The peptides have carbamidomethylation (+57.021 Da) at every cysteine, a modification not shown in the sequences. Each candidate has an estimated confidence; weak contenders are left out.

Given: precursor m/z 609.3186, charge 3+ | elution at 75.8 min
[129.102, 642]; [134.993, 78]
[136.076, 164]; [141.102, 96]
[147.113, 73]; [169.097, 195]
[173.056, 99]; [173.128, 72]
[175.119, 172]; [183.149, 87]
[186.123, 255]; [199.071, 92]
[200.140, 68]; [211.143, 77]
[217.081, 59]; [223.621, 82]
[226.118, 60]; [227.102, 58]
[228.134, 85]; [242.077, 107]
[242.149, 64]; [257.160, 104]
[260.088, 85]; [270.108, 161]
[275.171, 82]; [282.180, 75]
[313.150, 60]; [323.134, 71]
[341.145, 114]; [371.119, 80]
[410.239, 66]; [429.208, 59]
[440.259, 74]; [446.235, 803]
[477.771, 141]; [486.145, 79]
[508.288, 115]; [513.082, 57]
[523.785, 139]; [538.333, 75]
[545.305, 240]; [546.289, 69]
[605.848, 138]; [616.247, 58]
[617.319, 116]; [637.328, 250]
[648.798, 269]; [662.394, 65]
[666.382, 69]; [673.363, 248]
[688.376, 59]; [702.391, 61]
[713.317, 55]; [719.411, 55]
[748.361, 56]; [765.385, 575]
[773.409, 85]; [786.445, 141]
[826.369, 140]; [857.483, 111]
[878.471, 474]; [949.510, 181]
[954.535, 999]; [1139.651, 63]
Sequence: DGSENLAGKPALQVPSSR - 0.99
Molecular formula: C76H128N24O28
Monoisotopic mass: 1824.9330 Da
Intensity explained: 42%
Cleavages seen: 13 of 17
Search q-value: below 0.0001
Protein's organism: Macaca mulatta
Labelled peaks: 173.056 = b2, 175.119 = y1, 223.621 = y4++, 242.077 = b3-H2O, 242.149 = int. LAG, 257.160 = int. AGK, 260.088 = b3, 282.180 = int. PAL, 371.119 = b4-H2O, 410.239 = int. PALQ, 429.208 = y4-NH3, 446.235 = y4, 477.771 = y9++, 486.145 = b5-NH3, 545.305 = y5, 605.848 = y12++, 662.394 = y13++, 673.363 = y6, 719.411 = y14++, 786.445 = y7, 857.483 = y8, 954.535 = y9, 1139.651 = y11

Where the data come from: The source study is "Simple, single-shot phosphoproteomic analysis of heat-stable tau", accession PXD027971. The study covers Macaca mulatta and Rattus norvegicus. Recorded for this sample: material: dorsolateral prefrontal cortex; time: 28.6 years of age; age group: aged; extract: heat-stable fraction, total lysate (unenriched). Digestion protease: trypsin. The experiment used Q Exactive as its mass spectrometer.